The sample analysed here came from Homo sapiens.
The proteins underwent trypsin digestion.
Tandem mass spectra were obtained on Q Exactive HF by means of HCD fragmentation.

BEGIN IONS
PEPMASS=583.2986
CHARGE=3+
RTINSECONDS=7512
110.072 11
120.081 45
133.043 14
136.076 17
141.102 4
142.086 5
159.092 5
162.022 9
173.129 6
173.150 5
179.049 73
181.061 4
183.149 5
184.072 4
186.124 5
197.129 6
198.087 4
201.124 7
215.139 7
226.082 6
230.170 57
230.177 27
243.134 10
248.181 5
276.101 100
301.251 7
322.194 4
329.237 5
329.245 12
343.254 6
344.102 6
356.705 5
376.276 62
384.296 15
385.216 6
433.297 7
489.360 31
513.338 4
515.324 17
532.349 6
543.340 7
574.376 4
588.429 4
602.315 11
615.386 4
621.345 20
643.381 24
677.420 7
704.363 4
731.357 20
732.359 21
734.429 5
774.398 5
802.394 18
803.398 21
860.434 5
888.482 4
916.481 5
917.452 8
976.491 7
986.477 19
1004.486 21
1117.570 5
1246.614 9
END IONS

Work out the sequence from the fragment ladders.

The precursor m/z of 583.2986 at charge 3+ translates to a neutral mass of 1746.874 Da.

b ladder (N-terminus first), start = proton (1.007):
b1 329.237: +328.230 = V with the terminal +229.16
b2 515.324: +186.087 = W
b3 643.381: +128.057 = Q
b4 803.398: +160.017 = C(+57.02)
b5 860.434: +57.036 = G
b6 917.452: +57.018 = G
b7 1004.486: +87.034 = S
b8 1117.570: +113.084 = L/I
b9 1246.614: +129.044 = E
From the final b ion to the full peptide (MH+, water subtracted): 483.26 = a stretch that the mass alone does not identify

The steps fix (+229.16)-VWQC(+57.02)GGSLE<483.26>, where a mass stands for residues that they leave open. I and L are not distinguished.

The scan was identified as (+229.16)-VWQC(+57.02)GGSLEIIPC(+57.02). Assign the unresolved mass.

Gap 483.26 -> IIPC(+57.02) (483.252)
The peptide's calculated mass is 1746.864 Da.

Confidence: confident, 99%
Fragment matches: 133.043 -> imm C(cam) | 159.092 -> imm W | 179.049 -> y1 | 230.170 -> whole tag | 276.101 -> y2 | 329.237 -> b1 | 515.324 -> b2 | 615.386 -> a3 | 643.381 -> b3 | 803.398 -> b4 | 860.434 -> b5 | 917.452 -> b6 | 976.491 -> a7 | 986.477 -> b7-H2O | 1004.486 -> b7 | 1117.570 -> b8 | 1246.614 -> b9